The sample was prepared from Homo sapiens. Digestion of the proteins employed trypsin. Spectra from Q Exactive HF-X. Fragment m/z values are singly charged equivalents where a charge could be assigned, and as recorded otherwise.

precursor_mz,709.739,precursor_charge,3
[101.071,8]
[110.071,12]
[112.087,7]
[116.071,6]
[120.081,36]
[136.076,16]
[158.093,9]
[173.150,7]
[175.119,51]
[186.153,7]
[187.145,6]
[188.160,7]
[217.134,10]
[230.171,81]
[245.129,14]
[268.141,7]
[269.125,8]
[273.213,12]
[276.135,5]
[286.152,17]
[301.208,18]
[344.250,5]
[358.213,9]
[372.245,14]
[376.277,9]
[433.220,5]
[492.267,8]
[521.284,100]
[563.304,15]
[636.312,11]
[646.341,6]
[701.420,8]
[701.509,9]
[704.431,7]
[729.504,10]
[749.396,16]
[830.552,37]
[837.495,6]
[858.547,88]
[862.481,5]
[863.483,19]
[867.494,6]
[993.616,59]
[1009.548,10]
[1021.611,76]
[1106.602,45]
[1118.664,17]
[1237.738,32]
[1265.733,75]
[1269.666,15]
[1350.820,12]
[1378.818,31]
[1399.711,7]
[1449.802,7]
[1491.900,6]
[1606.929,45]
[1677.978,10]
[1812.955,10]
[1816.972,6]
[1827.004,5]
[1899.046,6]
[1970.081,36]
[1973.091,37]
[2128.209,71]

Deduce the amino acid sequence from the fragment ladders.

Given a precursor m/z of 709.739 and a charge of 3+, the neutral mass equals 2126.195 Da.

y series from the C-terminal end, starting value H2O + H+ (19.018):
y1 175.119: +156.101 = R
y ion 521.284: +346.165 = a stretch that the mass alone does not identify
y ion 636.312: +115.028 = D
y ion 749.396: +113.084 = L/I
y ion 862.481: +113.085 = L/I
y ion 1009.548: +147.067 = F
y ion 1106.602: +97.054 = P
y ion 1269.666: +163.064 = Y
y ion 1827.004: +557.338 = a stretch that the mass alone does not identify
Between the last y ion and the whole peptide (MH+): 300.20 = A with the terminal +229.16

Starting from a proton (1.007), the b series reads from the N-terminus:
b1 301.208: +300.201 = A with the terminal +229.16
b2 372.245: +71.037 = A
b3 729.504: +357.259 = K(+229.16)
b4 858.547: +129.043 = E
b5 1021.611: +163.064 = Y
b6 1118.664: +97.053 = P
b7 1265.733: +147.069 = F
b8 1378.818: +113.085 = L/I
b9 1491.900: +113.082 = L/I
b10 1606.929: +115.029 = D
b11 1677.978: +71.049 = A
Delta (MH+ - H2O - last b): 431.21 = a stretch that the mass alone does not identify

Joining the ladders at b 1677.978 and y 175.119: 275.11 = possibly F + Q, or M(+15.99) + Q (order not shown)

Putting the steps together: [TMT6plex]-AAK[TMT6plex]EYPFLLDA<275.11>R. This is not a full sequence. Leu and Ile weigh the same, so both are written L.

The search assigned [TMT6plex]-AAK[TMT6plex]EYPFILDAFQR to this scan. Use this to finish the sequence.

FQ weighs 275.127, for the gap of 275.11.
Its calculated mass is 2126.193 Da, and the precursor gives 2126.195.

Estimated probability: 99%
Fragment assignments: 175.119 y1; 521.284 y4; 636.312 y5; 749.396 y6; 862.481 y7; 1009.548 y8; 1106.602 y9; 1269.666 y10; 1827.004 y13; 301.208 b1; 372.245 b2; 729.504 b3; 858.547 b4; 1021.611 b5; 1118.664 b6; 1265.733 b7; 1378.818 b8; 1491.900 b9; 1606.929 b10; 1677.978 b11; 158.093 y1-NH3; 286.152 y2-NH3; 433.220 y3-NH3; 273.213 a1; 344.250 a2; 701.509 a3; 830.552 a4; 993.616 a5; 1237.738 a7; 1350.820 a8; 217.134 internal PF-CO; 245.129 internal PF; 276.135 internal FQ; 358.213 internal PFI; 101.071 imm(Q); 112.087 imm(R-NH3); 120.081 imm(F); 136.076 imm(Y); 230.171 intact tag